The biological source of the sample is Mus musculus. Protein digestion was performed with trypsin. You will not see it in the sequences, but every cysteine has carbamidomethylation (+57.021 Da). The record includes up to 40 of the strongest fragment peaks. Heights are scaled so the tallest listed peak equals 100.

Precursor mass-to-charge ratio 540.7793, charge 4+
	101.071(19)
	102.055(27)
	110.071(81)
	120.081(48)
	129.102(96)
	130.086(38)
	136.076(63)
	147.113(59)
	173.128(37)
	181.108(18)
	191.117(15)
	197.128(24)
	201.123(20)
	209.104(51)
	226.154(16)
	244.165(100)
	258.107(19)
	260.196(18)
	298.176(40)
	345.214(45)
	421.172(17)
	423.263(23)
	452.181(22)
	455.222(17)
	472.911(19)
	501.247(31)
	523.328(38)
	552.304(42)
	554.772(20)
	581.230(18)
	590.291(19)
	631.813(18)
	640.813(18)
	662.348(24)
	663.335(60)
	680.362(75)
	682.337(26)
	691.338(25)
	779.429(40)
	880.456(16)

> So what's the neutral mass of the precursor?
2159.088 Da; that is (m/z − 1.00728) times 4.

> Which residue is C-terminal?
Lysine (K).

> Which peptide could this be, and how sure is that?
{"HANEEEKKAAATTVQEYLK": "firm"}

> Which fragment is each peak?
y1-H2O = 129.102 | immonium H = 110.071 | y5 = 680.362 | immonium Y = 136.076 | y5-NH3 = 663.335 | y1 = 147.113 | b2 = 209.104 | y4 = 552.304 | y6 = 779.429 | y1-NH3 = 130.086 | internal-TV-CO = 173.128 | immonium E = 102.055 | b13-H2O++ = 682.337 | b13++ = 691.338 | y5-H2O = 662.348 | y3 = 423.263 | internal-TV = 201.123 | b10++ = 554.772 | b11++ = 590.291 | internal-QE = 258.107 | immonium Q = 101.071 | y2 = 260.196 | b5 = 581.230 | b12++ = 640.813 | b12-H2O++ = 631.813 | a2 = 181.108 | internal-QEY = 421.172

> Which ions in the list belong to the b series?
b2, b5, b10, b11, b12 and b13.

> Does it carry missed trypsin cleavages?
2 skipped, after K7 and K8.

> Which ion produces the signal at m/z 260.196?
mz=260.196; ion=y2; description=the last 2 residues (LK), charge 1+